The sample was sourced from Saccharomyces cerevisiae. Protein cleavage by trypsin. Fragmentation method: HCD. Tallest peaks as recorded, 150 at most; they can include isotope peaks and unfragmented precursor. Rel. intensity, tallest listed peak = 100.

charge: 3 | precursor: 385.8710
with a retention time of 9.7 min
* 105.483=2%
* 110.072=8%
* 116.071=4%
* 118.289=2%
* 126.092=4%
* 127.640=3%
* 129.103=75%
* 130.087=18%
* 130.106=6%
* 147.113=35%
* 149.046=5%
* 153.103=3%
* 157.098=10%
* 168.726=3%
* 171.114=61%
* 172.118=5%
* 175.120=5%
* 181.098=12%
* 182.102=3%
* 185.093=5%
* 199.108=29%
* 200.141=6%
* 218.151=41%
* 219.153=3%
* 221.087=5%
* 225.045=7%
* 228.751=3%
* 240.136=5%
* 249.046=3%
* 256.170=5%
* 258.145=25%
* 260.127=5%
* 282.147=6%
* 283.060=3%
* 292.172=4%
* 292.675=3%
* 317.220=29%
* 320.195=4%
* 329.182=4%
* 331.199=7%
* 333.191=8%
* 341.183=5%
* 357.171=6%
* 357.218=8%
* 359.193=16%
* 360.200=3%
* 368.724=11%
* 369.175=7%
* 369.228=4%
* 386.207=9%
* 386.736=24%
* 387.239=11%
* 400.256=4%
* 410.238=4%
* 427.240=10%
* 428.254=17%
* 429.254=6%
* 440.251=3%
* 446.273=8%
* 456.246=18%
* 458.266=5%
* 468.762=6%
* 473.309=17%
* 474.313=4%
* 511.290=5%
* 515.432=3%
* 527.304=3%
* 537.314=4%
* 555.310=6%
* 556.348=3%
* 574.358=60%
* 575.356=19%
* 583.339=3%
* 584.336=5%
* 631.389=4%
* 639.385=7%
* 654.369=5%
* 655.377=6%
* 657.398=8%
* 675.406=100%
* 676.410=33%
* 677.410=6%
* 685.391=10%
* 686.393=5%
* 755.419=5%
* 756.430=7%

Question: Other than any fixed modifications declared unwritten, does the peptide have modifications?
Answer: Yes. Modification list: oxidation on M3.

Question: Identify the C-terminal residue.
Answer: That is arginine (R).

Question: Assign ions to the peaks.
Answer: {"175.120": "y1 +R", "333.191": "y3 +SA", "446.273": "y4 +L", "583.339": "y5 +H", "292.172": "y5 2+", "654.369": "y6 +A", "755.419": "y7 +T", "157.098": "b2 +GV", "240.136": "b3-CH4SO", "129.103": "a2", "110.072": "imm. H", "130.106": "a2 M+1", "292.675": "y5 2+ M+1"}

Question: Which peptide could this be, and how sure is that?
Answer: GVM[Oxidation]PTAHLSAR (confidence 99%)

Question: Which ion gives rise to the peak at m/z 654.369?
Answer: The ion at m/z 654.369 is y6, corresponding to the last 6 residues (AHLSAR), charge 1+.

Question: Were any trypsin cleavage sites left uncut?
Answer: No missed cleavages.

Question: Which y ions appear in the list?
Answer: y1, y3, y4, y5, y6 and y7.

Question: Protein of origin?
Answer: Uncharacterized ABC transporter ATP-binding protein YDR061W (YDR061W, Q12298), residues 90 to 100.